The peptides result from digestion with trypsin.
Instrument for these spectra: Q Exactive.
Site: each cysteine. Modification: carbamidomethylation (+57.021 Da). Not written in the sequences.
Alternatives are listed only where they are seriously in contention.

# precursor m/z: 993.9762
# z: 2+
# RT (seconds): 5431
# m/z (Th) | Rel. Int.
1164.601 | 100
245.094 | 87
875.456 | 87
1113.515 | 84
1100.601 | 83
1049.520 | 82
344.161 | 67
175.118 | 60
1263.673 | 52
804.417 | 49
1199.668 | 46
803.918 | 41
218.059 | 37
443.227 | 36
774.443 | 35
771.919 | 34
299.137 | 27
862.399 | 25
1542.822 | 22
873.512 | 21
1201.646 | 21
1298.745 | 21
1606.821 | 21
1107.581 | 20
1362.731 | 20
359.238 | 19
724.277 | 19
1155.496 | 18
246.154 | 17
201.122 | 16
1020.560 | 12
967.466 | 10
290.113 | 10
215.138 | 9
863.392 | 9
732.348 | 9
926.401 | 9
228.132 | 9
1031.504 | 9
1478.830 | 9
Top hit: GCYPM(+15.99)VVGSM(+15.99)VGSASLIAR
Estimated confidence: 0.99
Mods: oxidation on M5 and oxidation on M10 | Elemental formula: C83H139N23O27S3 | Mass error: +0.3 ppm | Residues whose order the peaks leave open: G1-C2, P4-M5, S9-M10, G12-L16
Peak assignments:
175.118	y1+ +R
246.154	y2+ +A
359.238	y3+ +I
774.443	y8+
873.512	y9+ +V
1107.581	y11+ +SM(+15.99)
1164.601	y12+ +G
1263.673	y13+ +V
1362.731	y14+ +V
1606.821	y16+ +PM(+15.99)
803.918	y16++
218.059	b2+ +GC
724.277	b6+
1100.601	y12-CH4SO+
1199.668	y13-CH4SO+
1298.745	y14-CH4SO+
1542.822	y16-CH4SO+
771.919	y16-CH4SO++
344.161	int. PM(+15.99)V
443.227	int. PM(+15.99)VV
804.417	y16++ M+1